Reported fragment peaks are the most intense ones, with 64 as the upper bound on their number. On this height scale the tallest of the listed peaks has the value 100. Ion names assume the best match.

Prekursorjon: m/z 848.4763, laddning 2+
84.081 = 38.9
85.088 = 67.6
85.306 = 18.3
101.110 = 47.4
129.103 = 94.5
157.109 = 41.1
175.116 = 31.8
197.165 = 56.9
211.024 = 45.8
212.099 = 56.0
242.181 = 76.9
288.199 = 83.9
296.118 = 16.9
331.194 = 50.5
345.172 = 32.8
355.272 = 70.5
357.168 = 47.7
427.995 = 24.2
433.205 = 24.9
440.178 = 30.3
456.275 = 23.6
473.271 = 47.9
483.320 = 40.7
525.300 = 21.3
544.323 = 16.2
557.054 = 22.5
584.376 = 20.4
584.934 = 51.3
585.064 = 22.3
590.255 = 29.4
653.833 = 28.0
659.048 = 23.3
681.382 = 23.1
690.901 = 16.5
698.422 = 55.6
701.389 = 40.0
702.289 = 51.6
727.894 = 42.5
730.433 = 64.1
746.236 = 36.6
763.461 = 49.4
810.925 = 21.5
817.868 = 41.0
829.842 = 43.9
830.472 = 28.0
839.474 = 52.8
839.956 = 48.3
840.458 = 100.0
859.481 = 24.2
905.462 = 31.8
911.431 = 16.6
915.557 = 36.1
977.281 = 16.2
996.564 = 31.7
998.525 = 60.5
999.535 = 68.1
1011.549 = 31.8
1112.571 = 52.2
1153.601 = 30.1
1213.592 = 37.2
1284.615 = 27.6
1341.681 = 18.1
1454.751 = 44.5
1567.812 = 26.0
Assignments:
ion	m/z
immonium K-17	84.081
y1-18	157.109
y1	175.116
y2	288.199
b3	355.272
b5	483.320
b6	584.376
b7-17	681.382
b7	698.422
y7	701.389
y15^2+	727.894
precursor-18^2+	839.474
precursor-17^2+	839.956
y10	998.525
y10 isotope	999.535
y11	1112.571
b12	1153.601
y14	1341.681
y15	1454.751
Proposed sequence: KIIGATNPAESAPGTIR
P(correct): 99%
Alternatives: -
Calculated monoisotopic mass: 1694.9315 Da
Explained intensity: 34%
Bond coverage: 9 of 16
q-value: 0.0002
Stretches of unproven order: K1-I2, G4-A5, P8-E10, S11-A12, P13-T15

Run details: The sample comes from Morus alba. Morus alba cell suspension cultures were elicited with methyl-beta-cyclodextrin plus methyl jasmonate to study stilbene biosynthesis. Elicited and control cultures were sampled over a time course, and label-free proteomics was run at 24, 48 and 72 hours alongside RNA-seq used to reannotate the genome. Sample details: material: suspension culture cells; extract: total protein, phenol extraction, tryptic digest; time: 24 h. Cleaved with trypsin. The fragmentation method was CID, and the measurements were made on 6550 iFunnel Q-TOF LC/MS.